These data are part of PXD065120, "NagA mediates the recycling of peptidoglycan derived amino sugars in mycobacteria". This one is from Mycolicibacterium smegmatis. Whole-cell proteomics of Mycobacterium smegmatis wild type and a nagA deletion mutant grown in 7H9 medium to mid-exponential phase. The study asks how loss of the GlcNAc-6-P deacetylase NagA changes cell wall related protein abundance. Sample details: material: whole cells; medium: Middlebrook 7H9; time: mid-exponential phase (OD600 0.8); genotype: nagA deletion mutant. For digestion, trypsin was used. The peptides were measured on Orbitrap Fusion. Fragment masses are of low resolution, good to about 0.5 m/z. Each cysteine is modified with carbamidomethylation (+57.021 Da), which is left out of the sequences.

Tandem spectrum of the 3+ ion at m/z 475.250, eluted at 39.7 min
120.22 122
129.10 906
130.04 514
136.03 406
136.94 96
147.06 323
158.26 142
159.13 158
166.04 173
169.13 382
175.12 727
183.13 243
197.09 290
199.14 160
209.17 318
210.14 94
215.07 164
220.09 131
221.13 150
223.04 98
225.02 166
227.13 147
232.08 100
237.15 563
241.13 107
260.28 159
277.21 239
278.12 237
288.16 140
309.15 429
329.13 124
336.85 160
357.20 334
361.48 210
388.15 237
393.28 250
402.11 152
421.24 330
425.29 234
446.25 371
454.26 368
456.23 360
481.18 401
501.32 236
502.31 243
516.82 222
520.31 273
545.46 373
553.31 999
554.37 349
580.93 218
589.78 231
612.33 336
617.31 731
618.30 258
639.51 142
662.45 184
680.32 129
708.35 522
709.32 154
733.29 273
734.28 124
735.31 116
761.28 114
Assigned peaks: y1+ +R 175.12, y3+ +VM(+15.99) 421.24, y4+ +V 520.31, y5+ +P 617.31, y5++ 309.15, b2+ +HV 237.15, b4+ +DE 481.18, b4++ 241.13, b7+ +IGG 708.35, a2+ 209.17, b10++ or y4-H2O+ 502.31, y5+ isotope 618.30, b7+ isotope 709.32
Likeliest peptide: HVDEIGGVPVVM(+15.99)R, 99%
Modifications: oxidation on M12
Chemical formula: C61H102N18O19S
Calculated mass: 1422.7289 Da
Share of listed intensity explained: 29%
Backbone bonds with an ion: 7 of 12
Protein: Dihydroxy-acid dehydratase (ilvD, I7FCR6)
Neutral mass: 1422.728 Da
Order not fixed by the main ion series: H1-V2, D3-E4, I5-G7, V11-M12